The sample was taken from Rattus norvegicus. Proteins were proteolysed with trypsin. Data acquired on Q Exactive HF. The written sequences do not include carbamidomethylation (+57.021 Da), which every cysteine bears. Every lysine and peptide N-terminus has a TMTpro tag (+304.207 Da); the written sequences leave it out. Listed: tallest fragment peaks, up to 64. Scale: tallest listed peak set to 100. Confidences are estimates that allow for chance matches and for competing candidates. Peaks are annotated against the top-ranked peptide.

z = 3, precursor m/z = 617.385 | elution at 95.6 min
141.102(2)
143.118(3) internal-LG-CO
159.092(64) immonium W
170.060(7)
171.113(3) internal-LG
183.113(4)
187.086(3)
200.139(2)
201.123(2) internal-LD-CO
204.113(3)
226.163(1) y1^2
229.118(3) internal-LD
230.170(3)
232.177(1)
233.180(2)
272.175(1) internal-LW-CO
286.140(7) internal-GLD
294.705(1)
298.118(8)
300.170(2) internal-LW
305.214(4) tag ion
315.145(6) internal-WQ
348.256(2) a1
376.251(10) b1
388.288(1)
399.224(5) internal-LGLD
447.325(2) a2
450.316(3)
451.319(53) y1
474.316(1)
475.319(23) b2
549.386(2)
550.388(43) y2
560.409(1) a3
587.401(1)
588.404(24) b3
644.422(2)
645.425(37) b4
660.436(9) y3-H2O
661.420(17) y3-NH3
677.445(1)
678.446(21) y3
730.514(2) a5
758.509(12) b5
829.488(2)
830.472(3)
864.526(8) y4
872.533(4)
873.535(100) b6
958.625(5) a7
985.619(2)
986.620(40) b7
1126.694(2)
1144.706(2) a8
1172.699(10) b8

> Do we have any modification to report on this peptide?
No.

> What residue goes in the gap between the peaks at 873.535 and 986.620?
The gap comes to 113.085. The residue that fits is leucine or isoleucine (L/I), residue mass 113.084.

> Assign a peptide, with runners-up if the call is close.
1) AVLGLDLWQVK (confidence 99%)

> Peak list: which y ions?
y1, y2, y3 and y4.